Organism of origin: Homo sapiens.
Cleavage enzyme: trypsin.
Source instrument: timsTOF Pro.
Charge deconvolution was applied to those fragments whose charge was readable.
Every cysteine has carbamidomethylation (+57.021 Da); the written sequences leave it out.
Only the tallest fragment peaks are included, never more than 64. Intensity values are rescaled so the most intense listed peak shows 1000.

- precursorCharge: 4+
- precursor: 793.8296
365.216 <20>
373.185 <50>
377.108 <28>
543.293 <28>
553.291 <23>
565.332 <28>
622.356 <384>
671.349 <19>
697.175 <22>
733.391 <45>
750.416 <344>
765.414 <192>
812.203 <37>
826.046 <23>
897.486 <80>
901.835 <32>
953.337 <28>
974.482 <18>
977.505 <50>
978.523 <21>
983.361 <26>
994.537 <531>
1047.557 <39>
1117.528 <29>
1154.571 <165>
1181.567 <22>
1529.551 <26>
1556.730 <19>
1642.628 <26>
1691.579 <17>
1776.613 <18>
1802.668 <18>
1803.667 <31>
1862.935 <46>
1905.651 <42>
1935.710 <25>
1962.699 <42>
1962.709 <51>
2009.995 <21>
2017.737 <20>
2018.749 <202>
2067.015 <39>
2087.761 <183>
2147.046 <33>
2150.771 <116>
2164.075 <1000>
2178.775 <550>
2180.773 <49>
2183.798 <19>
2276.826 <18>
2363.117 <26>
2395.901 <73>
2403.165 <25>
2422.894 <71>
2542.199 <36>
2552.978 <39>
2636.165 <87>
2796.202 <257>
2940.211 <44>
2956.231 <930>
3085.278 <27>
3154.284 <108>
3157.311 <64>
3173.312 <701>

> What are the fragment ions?
- 365.22: y3 +AFK
- 565.33: y5 +TV
- 622.36: y6 +G
- 750.42: y7 +Q
- 897.49: y8 +F
- 994.54: y9 +P
- 1154.57: y10 +C
- 1556.73: y13 +CEI
- 826.05: y22(3+)
- 2636.17: y23 +C
- 2796.20: y24 +C
- 2956.23: y25 +C
- 3085.28: y26 +E
- 377.11: b3 +SEC
- 697.18: b5 +CC
- 812.20: b6 +D
- 1776.61: b15
- 1905.65: b16 +E
- 953.34: b16(2+)
- 2018.75: b17 +I
- 2178.78: b18 +C
- 2422.89: b20 +PF
- 733.39: y7-17
- 977.51: y9-17
- 2150.77: a18
- 373.19: internal PFQ

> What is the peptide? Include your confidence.
SECCCDGGRGWGPHCEICPFQGTVAFK
Reliability: 0.99
Other possibilities: -

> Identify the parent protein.
Fibrillin-1 (FBN1, P35555), residues 2361 to 2387.